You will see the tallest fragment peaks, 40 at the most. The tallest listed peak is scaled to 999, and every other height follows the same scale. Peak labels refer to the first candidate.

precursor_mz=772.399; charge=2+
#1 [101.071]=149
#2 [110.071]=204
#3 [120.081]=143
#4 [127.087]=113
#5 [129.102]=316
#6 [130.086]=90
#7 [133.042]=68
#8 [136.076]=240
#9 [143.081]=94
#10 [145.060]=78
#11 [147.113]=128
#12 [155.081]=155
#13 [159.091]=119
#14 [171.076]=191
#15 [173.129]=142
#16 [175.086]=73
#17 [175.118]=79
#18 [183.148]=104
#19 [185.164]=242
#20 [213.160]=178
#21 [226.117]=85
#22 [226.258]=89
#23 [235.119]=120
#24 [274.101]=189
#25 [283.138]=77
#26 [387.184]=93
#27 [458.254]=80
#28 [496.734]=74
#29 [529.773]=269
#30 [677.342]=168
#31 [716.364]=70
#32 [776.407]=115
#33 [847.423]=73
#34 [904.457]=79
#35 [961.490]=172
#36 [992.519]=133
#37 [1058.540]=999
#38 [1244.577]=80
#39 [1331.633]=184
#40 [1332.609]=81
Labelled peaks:
y1 175.118
y5 677.342
y6 776.407
y8 904.457
y9 961.490
y10 1058.540
y10(2+) 529.773
y13 1331.633
b2 213.160
a2 185.164
int. PG-CO 127.087
int. SG 145.060
int. PG 155.081
int. SGE 274.101
int. PGGA 283.138
imm. Q 101.071
imm. C(cam) 133.042
Proposed peptides:
1. LVSGEPGGAVTIQC[Carbamidomethyl]R (99%)
Elemental formula: C64H110N20O22S | Monoisotopic mass: 1542.7824 Da | Share of listed intensity explained: 54% | Cleavages seen: 7 of 14 | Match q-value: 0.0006 | Stretches of unproven order: L1-V2, S3-E5, G8-A9, T11-C14

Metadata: Proteolysis was carried out with trypsin. Source instrument: Orbitrap Exploris 480.